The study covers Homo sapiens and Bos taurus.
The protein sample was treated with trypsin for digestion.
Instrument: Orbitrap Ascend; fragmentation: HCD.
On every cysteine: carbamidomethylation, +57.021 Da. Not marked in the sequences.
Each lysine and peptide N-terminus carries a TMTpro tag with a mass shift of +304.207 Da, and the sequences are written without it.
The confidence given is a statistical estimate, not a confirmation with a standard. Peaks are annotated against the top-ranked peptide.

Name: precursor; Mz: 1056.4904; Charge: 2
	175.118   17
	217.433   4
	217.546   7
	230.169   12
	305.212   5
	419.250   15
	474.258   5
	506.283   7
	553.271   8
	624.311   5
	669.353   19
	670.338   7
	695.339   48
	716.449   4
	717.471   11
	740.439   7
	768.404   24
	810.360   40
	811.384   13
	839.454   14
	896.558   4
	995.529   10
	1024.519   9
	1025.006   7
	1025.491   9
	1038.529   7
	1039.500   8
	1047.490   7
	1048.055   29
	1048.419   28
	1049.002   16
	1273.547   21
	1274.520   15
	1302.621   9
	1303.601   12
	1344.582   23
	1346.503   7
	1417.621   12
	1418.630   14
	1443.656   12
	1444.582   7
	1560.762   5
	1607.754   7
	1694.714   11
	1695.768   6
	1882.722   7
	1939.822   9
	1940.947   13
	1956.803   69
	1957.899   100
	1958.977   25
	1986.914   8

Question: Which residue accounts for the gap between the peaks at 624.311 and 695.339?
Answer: Measured gap 71.028 versus residue mass 71.037: a match to alanine (A).

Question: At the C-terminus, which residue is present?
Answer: R, that is, arginine.

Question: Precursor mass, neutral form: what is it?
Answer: A neutral mass of 2110.966 Da follows from (m/z − 1.00728) × 2.

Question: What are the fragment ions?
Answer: y1 +R (175.118) | y4 +SYQ (553.271) | y5 +A (624.311) | y6 +A (695.339) | y7 +D (810.360) | y11 (1273.547) | y12 +A (1344.582) | y13 +V (1443.656) | b1 +N (419.250) | b2 +S (506.283) | b3 +Y (669.353) | b4 +V (768.404) | b5 +A (839.454) | b7 +GQ (1024.519) | b9 +YD (1302.621) | b10 +D (1417.621) | prec-18^2 (1047.490) | cleaved tag (305.212) | b10 isotope (1418.630)

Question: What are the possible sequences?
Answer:
1. NSYVAGQYDDAASYQR - almost certain

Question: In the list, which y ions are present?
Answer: y1, y4, y5, y6, y7, y11, y12 and y13.

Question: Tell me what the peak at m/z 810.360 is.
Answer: It is y7 at m/z 810.360: the last 7 residues (DAASYQR), charge 1+.

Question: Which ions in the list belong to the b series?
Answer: b1, b2, b3, b4, b5, b7, b9 and b10.

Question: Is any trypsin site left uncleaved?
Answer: No site was missed.